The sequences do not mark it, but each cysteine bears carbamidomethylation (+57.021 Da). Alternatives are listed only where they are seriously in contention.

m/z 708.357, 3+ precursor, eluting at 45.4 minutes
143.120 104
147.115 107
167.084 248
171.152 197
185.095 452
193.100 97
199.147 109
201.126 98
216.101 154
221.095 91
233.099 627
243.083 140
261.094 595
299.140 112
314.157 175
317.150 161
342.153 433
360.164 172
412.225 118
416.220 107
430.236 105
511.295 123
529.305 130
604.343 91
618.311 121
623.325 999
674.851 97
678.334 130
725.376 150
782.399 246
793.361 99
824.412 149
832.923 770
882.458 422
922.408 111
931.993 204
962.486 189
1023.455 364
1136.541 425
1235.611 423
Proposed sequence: EMVVTNTIVLTEDKQCDK
Assignment confidence: 0.90
Other possibilities: none
Elemental formula: C88H151N23O33S2
Theoretical neutral mass: 2122.0286 Da
Share of listed intensity explained: 71%
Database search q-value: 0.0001
Protein match: Ribose-phosphate pyrophosphokinase (prs, A0A1D2M0D6)
Measured neutral mass: 2122.049 Da
Residues the ladder does not order: E1-M2, K14-D17
Matched peaks: y1 = 147.115, int(VV-CO) = 171.152, int(VV) = 199.147, int(VT) = 201.126, int(TN) = 216.101, a2 = 233.099, b2-H2O = 243.083, b2 = 261.094, int(TNT-H2O) = 299.140, int(TNT) = 317.150, b3-H2O = 342.153, b3 = 360.164, int(VTNT) = 416.220, int(TNTI) = 430.236, y10(2+) = 618.311, y11(2+) = 674.851, y5 = 678.334, y12(2+) = 725.376, y13(2+) = 782.399, y6 = 793.361, y14-NH3(2+) = 824.412, y14(2+) = 832.923, y15(2+) = 882.458, y7 = 922.408, y16(2+) = 931.993, y8 = 1023.455, y9 = 1136.541, y10 = 1235.611

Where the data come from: Five meat-spoiling bacteria (Brochothrix thermosphacta and four lactic acid bacteria of the genera Carnobacterium and Leuconostoc) were grown in a meat simulation medium under constant aeration with air, 100% N2, 30% CO2/70% O2 or 30% CO2/70% N2. The study asks how oxygen and carbon dioxide reshape each species' proteome, using label-free quantitative proteomics of exponential-phase cells from triplicate cultures. Sample details: material: bacterial cells; medium: meat simulation medium; time: exponential growth phase. Peptides were produced with trypsin as the protease. Data were collected with HCD fragmentation on Q Exactive HF-X.